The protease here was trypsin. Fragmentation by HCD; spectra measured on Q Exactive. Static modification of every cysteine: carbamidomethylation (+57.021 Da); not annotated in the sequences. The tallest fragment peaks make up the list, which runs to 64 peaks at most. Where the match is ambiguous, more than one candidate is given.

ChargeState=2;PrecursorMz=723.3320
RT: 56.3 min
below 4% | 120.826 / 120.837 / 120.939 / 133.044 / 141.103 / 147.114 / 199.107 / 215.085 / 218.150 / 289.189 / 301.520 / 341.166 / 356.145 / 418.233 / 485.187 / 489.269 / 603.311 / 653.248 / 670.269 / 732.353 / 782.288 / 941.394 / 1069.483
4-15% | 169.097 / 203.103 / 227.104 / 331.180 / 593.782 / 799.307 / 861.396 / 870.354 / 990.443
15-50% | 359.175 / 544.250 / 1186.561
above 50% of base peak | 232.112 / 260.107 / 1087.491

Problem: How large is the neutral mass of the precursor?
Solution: Taking the proton mass 1.00728 off the m/z and then multiplying by 2 gives 1444.649 Da.

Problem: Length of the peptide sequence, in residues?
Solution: Peptide length = 13 residues.

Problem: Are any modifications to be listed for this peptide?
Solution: None to report.

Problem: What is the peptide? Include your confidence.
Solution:
  CVVPEEENAEAAK	secure, 99%

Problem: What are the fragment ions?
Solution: {"a1": 133.044, "y1": 147.114, "int(PE-CO)": 199.107, "y2": 218.150, "int(PE)": 227.104, "a2": 232.112, "b2": 260.107, "y3": 289.189, "a3": 331.180, "b3-H2O": 341.166, "int(PEE)": 356.145, "b3": 359.175, "y4": 418.233, "int(PEEE)": 485.187, "y5": 489.269, "y10++": 544.250, "y11++": 593.782, "y6": 603.311, "int(PEEENA)": 670.269, "y7": 732.353, "y8": 861.396, "y9": 990.443, "y10-H2O": 1069.483, "y10": 1087.491, "y11": 1186.561}

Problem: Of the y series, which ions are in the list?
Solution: y1, y2, y3, y4, y5, y6, y7, y8, y9, y10 and y11.

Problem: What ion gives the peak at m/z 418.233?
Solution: Peak at m/z 418.233, assigned y4: the last 4 residues (EAAK), charge 1+.